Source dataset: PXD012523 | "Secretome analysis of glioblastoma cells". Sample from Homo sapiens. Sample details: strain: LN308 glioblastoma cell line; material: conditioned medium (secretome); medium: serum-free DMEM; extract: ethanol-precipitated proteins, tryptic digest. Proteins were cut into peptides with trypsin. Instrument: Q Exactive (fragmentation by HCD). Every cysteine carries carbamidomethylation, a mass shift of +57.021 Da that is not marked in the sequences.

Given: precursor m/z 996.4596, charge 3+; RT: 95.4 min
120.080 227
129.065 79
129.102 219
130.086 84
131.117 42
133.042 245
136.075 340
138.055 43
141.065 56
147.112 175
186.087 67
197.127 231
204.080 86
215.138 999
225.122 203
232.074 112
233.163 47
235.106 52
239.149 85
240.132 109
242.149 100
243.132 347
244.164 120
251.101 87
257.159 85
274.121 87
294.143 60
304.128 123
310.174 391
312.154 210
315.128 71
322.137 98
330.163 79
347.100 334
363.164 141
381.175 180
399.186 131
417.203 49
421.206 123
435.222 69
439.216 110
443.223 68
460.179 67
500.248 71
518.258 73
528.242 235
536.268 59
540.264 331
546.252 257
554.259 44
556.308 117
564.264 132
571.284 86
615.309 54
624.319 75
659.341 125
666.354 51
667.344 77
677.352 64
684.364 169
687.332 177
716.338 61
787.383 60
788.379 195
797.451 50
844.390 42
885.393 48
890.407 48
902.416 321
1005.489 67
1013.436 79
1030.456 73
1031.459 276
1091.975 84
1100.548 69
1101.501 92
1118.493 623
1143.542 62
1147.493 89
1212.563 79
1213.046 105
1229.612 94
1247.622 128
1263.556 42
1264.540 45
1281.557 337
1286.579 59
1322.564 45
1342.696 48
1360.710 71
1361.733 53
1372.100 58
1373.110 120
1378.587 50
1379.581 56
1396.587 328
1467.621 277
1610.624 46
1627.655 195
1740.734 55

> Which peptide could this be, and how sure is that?
ELSSFIQKGQELCADYSENTFTEYK
Match confidence: 0.99

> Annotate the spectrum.
120.080	immonium F
129.102	y1-18
130.086	y1-17
133.042	immonium C(cam)
136.075	immonium Y
147.112	y1
186.087	internal GQ
204.080	internal CA-28
215.138	a2
225.122	b2-18
232.074	internal CA
235.106	internal SF
242.149	internal IQ
243.132	b2
251.101	internal YS
257.159	internal QK
274.121	internal LC
304.128	internal SSF-18
310.174	y2
312.154	b3-18
315.128	internal GQE
322.137	internal SSF
330.163	b3
347.100	internal CAD
363.164	internal NTF
399.186	b4-18
421.206	y3-18
435.222	internal LSSF
439.216	y3
443.223	internal KGQE
536.268	a5
540.264	y4
546.252	b5-18
564.264	b5
615.309	b11-18(2+)
624.319	b11(2+)
659.341	b6-18
677.352	b6
687.332	y5
788.379	y6
885.393	y7-17
902.416	y7
1031.459	y8
1091.975	y18(2+)
1118.493	y9
1147.493	y19-17(2+)
1212.563	y20(2+)
1229.612	b11-18
1247.622	b11
1263.556	y10-18
1264.540	y10-17
1281.557	y10
1342.696	b12-18
1360.710	b12
1373.110	y23(2+)
1378.587	y11-18
1379.581	y11-18 M+1
1396.587	y11
1467.621	y12
1610.624	y13-17
1627.655	y13
1740.734	y14

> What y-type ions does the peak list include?
y1, y2, y3, y4, y5, y6, y7, y8, y9, y10, y11, y12, y13, y14, y18, y20 and y23.

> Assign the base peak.
Ion a2 is the peak at m/z 215.138: the first 2 residues (EL), charge 1+, minus CO.